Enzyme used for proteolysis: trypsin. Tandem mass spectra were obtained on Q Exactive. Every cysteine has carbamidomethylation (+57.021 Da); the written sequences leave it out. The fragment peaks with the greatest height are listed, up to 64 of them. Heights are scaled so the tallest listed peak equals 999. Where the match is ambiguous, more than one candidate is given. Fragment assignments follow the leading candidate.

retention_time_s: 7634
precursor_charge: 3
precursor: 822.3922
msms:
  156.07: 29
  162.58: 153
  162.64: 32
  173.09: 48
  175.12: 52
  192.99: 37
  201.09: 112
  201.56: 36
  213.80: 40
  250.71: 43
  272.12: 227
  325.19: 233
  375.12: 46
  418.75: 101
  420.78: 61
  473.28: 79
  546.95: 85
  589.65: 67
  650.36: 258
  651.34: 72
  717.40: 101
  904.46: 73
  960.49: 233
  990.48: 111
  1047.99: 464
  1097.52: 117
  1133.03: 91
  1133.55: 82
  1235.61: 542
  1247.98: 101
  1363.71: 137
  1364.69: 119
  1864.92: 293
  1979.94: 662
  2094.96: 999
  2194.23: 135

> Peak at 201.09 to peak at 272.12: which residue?
The separation is 71.03, consistent with alanine (A) at residue mass 71.04.

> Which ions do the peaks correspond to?
173.09 (a2) | 175.12 (y1) | 201.09 (b2) | 272.12 (b3) | 375.12 (int(DN[+0.9840]GS)) | 473.28 (y4) | 717.40 (y6) | 904.46 (y15++) | 960.49 (y8) | 990.48 (y17++) | 1047.99 (y18++) | 1097.52 (y19++) | 1133.03 (y20++) | 1235.61 (y10) | 1363.71 (y11) | 1864.92 (y16) | 1979.94 (y17) | 2094.96 (y18)

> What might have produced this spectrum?
EAAVDN[+0.9840]GSDELKFQQDLMNIAR
Confidence in the match: 98%

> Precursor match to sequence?
The calculated m/z equals 822.3919; accordingly, the error equals +0.3 ppm.

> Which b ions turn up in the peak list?
b2 and b3.

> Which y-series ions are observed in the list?
y1, y4, y6, y8, y10, y11, y15, y16, y17, y18, y19 and y20.

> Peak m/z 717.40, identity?
Assignment for m/z 717.40: y6, i.e. the last 6 residues (LMNIAR), charge 1+.